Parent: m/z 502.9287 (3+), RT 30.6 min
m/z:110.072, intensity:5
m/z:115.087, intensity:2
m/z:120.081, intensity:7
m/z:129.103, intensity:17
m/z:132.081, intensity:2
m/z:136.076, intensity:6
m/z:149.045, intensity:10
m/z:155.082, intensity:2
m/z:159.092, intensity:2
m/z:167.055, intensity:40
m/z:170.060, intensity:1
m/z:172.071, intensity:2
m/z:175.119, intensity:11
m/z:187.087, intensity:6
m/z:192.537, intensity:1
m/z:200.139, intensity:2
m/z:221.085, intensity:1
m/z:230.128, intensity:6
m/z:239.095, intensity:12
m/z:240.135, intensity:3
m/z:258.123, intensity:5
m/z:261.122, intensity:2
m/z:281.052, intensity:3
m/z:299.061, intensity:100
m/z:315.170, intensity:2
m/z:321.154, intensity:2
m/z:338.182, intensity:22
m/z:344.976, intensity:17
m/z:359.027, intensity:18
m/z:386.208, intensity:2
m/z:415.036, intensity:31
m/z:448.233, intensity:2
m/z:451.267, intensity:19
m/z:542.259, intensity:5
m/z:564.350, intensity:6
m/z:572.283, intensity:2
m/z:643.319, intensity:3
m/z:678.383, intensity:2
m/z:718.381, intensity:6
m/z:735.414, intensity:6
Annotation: 175.119 y1 | 338.182 y2 | 451.267 y3 | 564.350 y4 | 735.414 y6 | 258.123 b2 | 572.283 b5 | 643.319 b6 | 321.154 y2-NH3 | 230.128 a2 | 136.076 immonium Y | 159.092 immonium W
Proposed peptide: AWKADAEGNLIYR
Chance of being right: 0.98
Other possibilities: none close
Monoisotopic mass: 1505.7627 Da
Backbone bonds with an ion: 8 of 12
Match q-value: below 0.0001
Source protein: Succinyl-CoA:3-ketoacid-coenzyme A transferase subunit A (CCNA_00206, A0A0H3C5D7)
Taxon: Caulobacter vibrioides
Precursor neutral mass: 1505.764 Da

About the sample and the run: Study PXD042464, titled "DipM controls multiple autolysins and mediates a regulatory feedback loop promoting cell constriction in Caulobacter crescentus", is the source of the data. The sample was prepared from Caulobacter vibrioides. Sample conditions: strain: NA1000 derivative; material: cells; extract: anti-FLAG co-immunoprecipitation after formaldehyde crosslinking. The protease here was trypsin. Acquisition: HCD on Q Exactive Plus.